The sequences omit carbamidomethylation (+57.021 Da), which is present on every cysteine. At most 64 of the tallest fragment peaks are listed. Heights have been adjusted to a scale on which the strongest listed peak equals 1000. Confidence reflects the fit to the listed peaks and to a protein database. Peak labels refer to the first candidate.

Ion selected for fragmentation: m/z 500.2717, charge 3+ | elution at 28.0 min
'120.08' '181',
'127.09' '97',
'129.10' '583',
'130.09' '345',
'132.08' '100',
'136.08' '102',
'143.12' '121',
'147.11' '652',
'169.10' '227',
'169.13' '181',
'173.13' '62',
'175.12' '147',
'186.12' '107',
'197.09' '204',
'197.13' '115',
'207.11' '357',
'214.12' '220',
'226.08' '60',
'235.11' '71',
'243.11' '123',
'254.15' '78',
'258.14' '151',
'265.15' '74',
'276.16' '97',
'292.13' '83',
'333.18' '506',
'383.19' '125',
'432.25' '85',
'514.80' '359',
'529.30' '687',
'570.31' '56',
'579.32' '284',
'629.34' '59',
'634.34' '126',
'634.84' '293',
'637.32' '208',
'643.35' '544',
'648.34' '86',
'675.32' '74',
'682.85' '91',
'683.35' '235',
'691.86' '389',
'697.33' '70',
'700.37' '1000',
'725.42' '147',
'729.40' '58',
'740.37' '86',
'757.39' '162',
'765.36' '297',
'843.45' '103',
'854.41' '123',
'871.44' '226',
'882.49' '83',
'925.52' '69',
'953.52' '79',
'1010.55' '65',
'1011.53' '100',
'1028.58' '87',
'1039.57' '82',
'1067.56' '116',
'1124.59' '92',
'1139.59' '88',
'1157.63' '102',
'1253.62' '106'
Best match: no peptide assigned
Observed mass: 1497.793 Da

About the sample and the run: For digestion, trypsin was used. Instrument: Orbitrap Exploris 480; fragmentation: HCD.